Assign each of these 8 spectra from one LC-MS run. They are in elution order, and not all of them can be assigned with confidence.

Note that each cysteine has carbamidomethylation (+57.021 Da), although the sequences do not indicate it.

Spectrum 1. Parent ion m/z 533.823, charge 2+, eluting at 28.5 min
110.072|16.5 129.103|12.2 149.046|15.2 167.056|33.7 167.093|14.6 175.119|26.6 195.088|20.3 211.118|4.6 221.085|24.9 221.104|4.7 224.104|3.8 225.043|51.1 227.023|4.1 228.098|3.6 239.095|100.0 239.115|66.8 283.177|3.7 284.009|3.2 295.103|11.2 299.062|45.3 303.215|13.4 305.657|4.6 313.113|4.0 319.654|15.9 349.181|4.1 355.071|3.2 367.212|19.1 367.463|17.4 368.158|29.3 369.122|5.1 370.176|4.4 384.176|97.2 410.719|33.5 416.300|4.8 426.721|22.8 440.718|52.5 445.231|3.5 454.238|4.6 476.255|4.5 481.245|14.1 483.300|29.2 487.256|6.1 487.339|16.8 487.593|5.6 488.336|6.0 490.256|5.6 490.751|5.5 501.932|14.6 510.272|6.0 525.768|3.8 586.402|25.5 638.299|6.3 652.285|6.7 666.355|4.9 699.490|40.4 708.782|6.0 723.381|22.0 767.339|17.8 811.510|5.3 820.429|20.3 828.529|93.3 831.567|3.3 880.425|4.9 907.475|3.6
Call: THEIVALKR, 0.99
Mods: none
Intensity explained: 33%
Protein: Cyclin-dependent kinase 5 (CDK5, Q00535)
Neutral mass: 1065.631 Da
Explained peaks:
ion	m/z
y1 +R	175.119
y2 +K	303.215
y3 +L	416.300
y4 +A	487.339
y5 +V	586.402
y6 +I	699.490
y7 +E	828.529
y8^2+ +H	483.300
b2 +TH	239.115
b3 +E	368.158
b4 +I	481.245
y7-17	811.510
b2-18	221.104
a2	211.118
imm H	110.072

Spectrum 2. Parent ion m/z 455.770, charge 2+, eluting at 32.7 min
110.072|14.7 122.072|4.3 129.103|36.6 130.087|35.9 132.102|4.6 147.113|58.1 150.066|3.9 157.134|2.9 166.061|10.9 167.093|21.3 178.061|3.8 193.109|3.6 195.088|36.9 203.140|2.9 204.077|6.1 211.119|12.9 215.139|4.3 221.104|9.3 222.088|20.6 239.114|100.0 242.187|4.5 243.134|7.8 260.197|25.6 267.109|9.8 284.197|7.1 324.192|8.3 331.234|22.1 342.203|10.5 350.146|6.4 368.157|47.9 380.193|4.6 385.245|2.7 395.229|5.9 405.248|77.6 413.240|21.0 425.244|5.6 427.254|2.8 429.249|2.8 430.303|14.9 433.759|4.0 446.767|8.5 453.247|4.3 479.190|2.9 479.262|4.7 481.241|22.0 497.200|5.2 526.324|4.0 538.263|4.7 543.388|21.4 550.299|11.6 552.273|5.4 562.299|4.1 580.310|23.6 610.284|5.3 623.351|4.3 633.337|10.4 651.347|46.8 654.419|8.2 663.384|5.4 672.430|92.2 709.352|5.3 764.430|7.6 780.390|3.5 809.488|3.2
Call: THEIVALK, 0.75 / THEIVAIK, 0.15
The I/L forms fit the peaks equally well.
Neutral mass: 909.525 Da
Explained peaks for the leading candidate:
ion	m/z
y1 +K	147.113
y2 +L	260.197
y3 +A	331.234
y4 +V	430.303
y5 +I	543.388
y6 +E	672.430
y7 +H	809.488
y7^2+	405.248
b2 +TH	239.114
b3 +E	368.157
b4 +I	481.241
b5 +V	580.310
b6 +A	651.347
b7 +L	764.430
y1-18	129.103
y1-17	130.087
y2-18	242.187
y6-18	654.419
b2-18	221.104
b3-18	350.146
b5-18	562.299
b6-18	633.337
a2	211.119
a4	453.247
a6	623.351
precursor-18^2+	446.767
internal-EI-28	215.139
internal-EI	243.134
internal-HE	267.109
internal-IVA	284.197
internal-EIV-18	324.192
internal-EIV	342.203
internal-HEI	380.193
internal-EIVA	413.240
internal-HEIV	479.262
imm H	110.072

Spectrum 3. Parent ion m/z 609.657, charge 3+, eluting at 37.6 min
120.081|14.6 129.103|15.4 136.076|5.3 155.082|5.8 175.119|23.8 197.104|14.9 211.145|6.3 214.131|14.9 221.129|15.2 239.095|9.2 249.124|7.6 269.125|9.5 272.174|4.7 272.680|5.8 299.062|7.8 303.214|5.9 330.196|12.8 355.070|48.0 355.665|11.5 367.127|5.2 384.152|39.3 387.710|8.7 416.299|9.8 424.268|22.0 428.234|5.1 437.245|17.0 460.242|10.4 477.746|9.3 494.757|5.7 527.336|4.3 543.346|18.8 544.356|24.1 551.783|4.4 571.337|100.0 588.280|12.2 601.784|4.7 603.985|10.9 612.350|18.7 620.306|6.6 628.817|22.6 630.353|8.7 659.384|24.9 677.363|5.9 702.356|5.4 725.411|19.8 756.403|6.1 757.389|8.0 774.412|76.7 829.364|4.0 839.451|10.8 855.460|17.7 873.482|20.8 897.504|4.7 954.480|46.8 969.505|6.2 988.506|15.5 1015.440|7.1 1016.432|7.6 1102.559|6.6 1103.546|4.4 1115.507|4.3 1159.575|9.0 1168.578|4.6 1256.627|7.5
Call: GRPLFPGNDVDDQLKR, 0.99
Mods: none
Intensity explained: 72%
Protein: Cyclin-dependent kinase 5 (CDK5, Q00535)
Neutral mass: 1825.949 Da
Explained peaks:
ion	m/z
y1 +R	175.119
y2 +K	303.214
y3 +L	416.299
y4 +Q	544.356
y4^2+	272.680
y5 +D	659.384
y5^2+	330.196
y6 +D	774.412
y6^2+	387.710
y7 +V	873.482
y7^2+	437.245
y8 +D	988.506
y8^2+	494.757
y9 +N	1102.559
y9^2+	551.783
y10 +G	1159.575
y11 +P	1256.627
y11^2+	628.817
y12^2+ +F	702.356
b2 +GR	214.131
b4 +PL	424.268
b5 +F	571.337
b7 +PG	725.411
b8 +N	839.451
b9 +D	954.480
b9^2+	477.746
b11 +VD	1168.578
y4-17	527.336
y6-18	756.403
y6-17	757.389
y7-18^2+	428.234
y11-17^2+	620.306
b2-17	197.104
precursor-17^3+	603.985
internal-PG	155.082
internal-PL	211.145
internal-PGN	269.125
internal-PGND	384.152
imm F	120.081

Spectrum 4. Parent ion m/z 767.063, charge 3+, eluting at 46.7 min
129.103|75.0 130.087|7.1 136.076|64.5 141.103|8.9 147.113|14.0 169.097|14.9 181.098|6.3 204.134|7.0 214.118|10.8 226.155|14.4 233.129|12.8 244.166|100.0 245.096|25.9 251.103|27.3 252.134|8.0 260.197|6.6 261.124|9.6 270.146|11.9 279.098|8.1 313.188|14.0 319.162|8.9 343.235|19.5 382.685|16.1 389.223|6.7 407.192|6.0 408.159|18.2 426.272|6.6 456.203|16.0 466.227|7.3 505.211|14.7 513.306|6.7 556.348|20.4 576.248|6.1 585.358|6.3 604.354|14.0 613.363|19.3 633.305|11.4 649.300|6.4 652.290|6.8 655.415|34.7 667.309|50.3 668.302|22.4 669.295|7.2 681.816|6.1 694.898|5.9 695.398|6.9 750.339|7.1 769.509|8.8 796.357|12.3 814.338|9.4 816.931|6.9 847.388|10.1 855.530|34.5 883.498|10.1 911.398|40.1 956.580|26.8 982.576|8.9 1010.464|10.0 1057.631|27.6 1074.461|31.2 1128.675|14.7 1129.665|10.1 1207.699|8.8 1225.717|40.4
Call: DYKPYPM[Oxidation]YPATTSLVNVVPK, 0.99
Mods: oxidation on M7
Intensity explained: 82%
Protein: Cyclin-dependent kinase 5 (CDK5, Q00535)
Neutral mass: 2298.167 Da
Explained peaks:
ion	m/z
y1 +K	147.113
y2 +P	244.166
y3 +V	343.235
y5 +NV	556.348
y6 +V	655.415
y8 +SL	855.530
y9 +T	956.580
y10 +T	1057.631
y12 +PA	1225.717
y12^2+	613.363
y13^2+ +Y	694.898
y15^2+ +PM[Oxidation]	816.931
b2 +DY	279.098
b3 +K	407.192
b5 +PY	667.309
b6^2+ +P	382.685
b7 +M[Oxidation]	911.398
b7^2+	456.203
b8 +Y	1074.461
y1-18	129.103
y1-17	130.087
y2-18	226.155
y12-18	1207.699
y12-18^2+	604.354
b5-18	649.300
b8-64	1010.464
a2	251.103
internal-PA-28	141.103
internal-PA	169.097
internal-VN	214.118
internal-PY-28	233.129
internal-PM[Oxidation]	245.096
internal-PAT-18	252.134
internal-PY	261.124
internal-PAT	270.146
internal-VNV	313.188
internal-YPM[Oxidation]	408.159
internal-LVNV	426.272
internal-PYPM[Oxidation]	505.211
internal-PM[Oxidation]YPA	576.248
imm Y	136.076
y13^2+ isotope	695.398

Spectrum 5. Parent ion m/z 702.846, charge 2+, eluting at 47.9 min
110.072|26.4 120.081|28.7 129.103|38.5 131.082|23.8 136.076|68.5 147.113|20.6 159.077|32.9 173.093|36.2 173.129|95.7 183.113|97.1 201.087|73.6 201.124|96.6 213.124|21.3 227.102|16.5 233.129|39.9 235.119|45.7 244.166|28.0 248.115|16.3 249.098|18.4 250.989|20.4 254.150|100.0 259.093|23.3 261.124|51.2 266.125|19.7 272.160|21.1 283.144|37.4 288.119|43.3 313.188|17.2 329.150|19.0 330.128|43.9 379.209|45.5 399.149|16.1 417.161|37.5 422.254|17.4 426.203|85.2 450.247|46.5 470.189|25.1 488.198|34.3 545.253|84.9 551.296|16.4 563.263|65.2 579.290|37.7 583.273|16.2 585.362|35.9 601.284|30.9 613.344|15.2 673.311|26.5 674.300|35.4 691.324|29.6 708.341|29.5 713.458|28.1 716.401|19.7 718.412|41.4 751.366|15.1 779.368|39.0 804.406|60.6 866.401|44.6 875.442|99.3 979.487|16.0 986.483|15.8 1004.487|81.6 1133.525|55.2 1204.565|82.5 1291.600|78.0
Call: ISAEEALQHPYF, 0.99
Mods: none
Intensity explained: 76%
Protein: Cyclin-dependent kinase 5 (CDK5, Q00535)
Neutral mass: 1403.677 Da
Explained peaks:
ion	m/z
y2 +YF	329.150
y3 +P	426.203
y4 +H	563.263
y5 +Q	691.324
y6 +L	804.406
y7 +A	875.442
y8 +E	1004.487
y9 +E	1133.525
y10 +A	1204.565
y11 +S	1291.600
b2 +IS	201.124
b3 +A	272.160
b6 +EEA	601.284
b9 +LQH	979.487
y4-18	545.253
y5-17	674.300
y8-18	986.483
b2-18	183.113
b3-18	254.150
b6-18	583.273
a2	173.129
a3	244.166
internal-SA-28	131.082
internal-SA	159.077
internal-AE-28	173.093
internal-AE	201.087
internal-PY-28	233.129
internal-HP	235.119
internal-EE	259.093
internal-PY	261.124
internal-QH	266.125
internal-SAE	288.119
internal-ALQ	313.188
internal-AEE	330.128
internal-LQH	379.209
internal-SAEE	417.161
internal-ALQH	450.247
imm H	110.072
imm F	120.081
imm Y	136.076

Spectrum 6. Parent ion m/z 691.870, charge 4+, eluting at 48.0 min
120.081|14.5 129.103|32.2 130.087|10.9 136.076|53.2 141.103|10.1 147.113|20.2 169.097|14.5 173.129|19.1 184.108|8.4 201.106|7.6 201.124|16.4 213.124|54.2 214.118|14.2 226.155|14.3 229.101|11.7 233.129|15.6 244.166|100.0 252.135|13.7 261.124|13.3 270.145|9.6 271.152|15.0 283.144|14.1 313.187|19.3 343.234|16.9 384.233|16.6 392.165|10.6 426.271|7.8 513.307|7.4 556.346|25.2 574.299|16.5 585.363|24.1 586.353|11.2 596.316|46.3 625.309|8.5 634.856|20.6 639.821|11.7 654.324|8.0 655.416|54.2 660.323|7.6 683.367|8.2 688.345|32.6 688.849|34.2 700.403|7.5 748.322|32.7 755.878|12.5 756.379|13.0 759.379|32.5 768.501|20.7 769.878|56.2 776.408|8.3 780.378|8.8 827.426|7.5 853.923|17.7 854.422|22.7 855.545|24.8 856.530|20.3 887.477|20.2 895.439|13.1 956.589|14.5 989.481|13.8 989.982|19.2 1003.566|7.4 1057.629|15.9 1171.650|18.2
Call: [Acetyl]-TKLPDYKPYPMYPATTSLVNVVPK, 0.90
Mods: acetylation on the N-terminus
Intensity explained: 40%
Protein: Cyclin-dependent kinase 5 (CDK5, Q00535)
Neutral mass: 2763.451 Da
Explained peaks:
ion	m/z
y1 +K	147.113
y2 +P	244.166
y3 +V	343.234
y5 +NV	556.346
y6 +V	655.416
y7 +L	768.501
y9 +TS	956.589
y10 +T	1057.629
b11^2+	688.849
b14^2+ +YPA	854.422
y1-18	129.103
y1-17	130.087
y2-18	226.155
b17-18^2+	989.982
internal-PAT-18	252.135
internal-PAT	270.145
internal-VNV	313.187
internal-YPM	392.165
internal-LVNV	426.271
imm Y	136.076

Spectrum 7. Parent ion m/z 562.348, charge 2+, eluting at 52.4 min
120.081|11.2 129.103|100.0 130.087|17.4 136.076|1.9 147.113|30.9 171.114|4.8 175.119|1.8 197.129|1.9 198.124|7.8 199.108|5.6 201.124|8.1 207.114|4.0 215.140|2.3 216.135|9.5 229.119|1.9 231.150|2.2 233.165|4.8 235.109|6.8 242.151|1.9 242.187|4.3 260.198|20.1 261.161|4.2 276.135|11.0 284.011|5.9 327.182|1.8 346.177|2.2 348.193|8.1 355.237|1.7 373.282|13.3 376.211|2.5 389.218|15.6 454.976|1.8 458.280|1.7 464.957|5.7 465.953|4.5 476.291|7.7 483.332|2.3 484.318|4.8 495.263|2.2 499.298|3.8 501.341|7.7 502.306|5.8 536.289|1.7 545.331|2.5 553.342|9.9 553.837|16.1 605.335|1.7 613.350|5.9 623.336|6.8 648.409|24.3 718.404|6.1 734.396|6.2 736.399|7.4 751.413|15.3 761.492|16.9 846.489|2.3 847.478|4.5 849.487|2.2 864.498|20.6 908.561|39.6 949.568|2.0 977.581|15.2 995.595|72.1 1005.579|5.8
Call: KSFLFQLLK, 0.99
Mods: none
Intensity explained: 86%
Protein: Cyclin-dependent kinase 5 (CDK5, Q00535)
Neutral mass: 1122.681 Da
Explained peaks:
ion	m/z
y1 +K	147.113
y2 +L	260.198
y3 +L	373.282
y4 +Q	501.341
y5 +F	648.409
y6 +L	761.492
y7 +F	908.561
y8 +S	995.595
b2 +KS	216.135
b4 +FL	476.291
b6 +FQ	751.413
b6^2+	376.211
b7 +L	864.498
b8 +L	977.581
y1-18	129.103
y1-17	130.087
y2-18	242.187
y4-18	483.332
y4-17	484.318
b2-18	198.124
b2-17	199.108
b3-17	346.177
b4-18	458.280
b6-17	734.396
b7-18	846.489
b7-17	847.478
precursor-18^2+	553.342
precursor-17^2+	553.837
internal-SF-28	207.114
internal-FL-28	233.165
internal-SF	235.109
internal-QL	242.151
internal-FL	261.161
internal-FQ	276.135
internal-SFL	348.193
internal-QLL	355.237
internal-LFQ	389.218
internal-SFLF	495.263
internal-LFQL	502.306
internal-FLFQ	536.289
imm F	120.081

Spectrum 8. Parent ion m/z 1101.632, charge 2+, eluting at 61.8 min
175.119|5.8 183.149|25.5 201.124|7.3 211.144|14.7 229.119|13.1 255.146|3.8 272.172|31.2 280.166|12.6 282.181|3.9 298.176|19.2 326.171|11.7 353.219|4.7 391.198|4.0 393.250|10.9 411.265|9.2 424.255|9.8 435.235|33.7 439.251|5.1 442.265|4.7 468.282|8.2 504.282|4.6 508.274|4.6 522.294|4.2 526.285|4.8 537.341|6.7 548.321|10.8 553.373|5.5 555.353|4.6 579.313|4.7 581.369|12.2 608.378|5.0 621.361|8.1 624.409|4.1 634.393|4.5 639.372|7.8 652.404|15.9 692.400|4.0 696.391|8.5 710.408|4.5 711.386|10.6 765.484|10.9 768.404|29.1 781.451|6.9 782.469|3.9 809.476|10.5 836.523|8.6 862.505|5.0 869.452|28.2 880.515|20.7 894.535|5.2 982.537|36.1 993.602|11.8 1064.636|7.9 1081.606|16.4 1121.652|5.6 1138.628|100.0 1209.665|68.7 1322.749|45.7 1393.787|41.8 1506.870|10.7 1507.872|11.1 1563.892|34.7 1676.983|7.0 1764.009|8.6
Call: VEPISLGLALAGVLTGYIYPR, 0.99
Mods: none
Intensity explained: 82%
Protein: Torsin-1A (TOR1A, O14656)
Neutral mass: 2201.249 Da
Explained peaks:
ion	m/z
y1 +R	175.119
y2 +P	272.172
y3 +Y	435.235
y4 +I	548.321
y5 +Y	711.386
y6 +G	768.404
y7 +T	869.452
y8 +L	982.537
y9 +V	1081.606
y10 +G	1138.628
y11 +A	1209.665
y12 +L	1322.749
y13 +A	1393.787
y14 +L	1506.870
y15 +G	1563.892
y16 +L	1676.983
y17 +S	1764.009
b2 +VE	229.119
b3 +P	326.171
b4 +I	439.251
b5 +S	526.285
b6 +L	639.372
b7 +G	696.391
b8 +L	809.476
b9 +A	880.515
b10 +L	993.602
b11 +A	1064.636
b12 +G	1121.652
y2-17	255.146
b5-18	508.274
b6-18	621.361
b9-18	862.505
a2	201.124
a3	298.176
internal-PI-28	183.149
internal-PI	211.144
internal-PISLG	468.282
internal-PISLGL	581.369
y14 isotope	1507.872

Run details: Origin (species): Homo sapiens. Fragmentation method: HCD.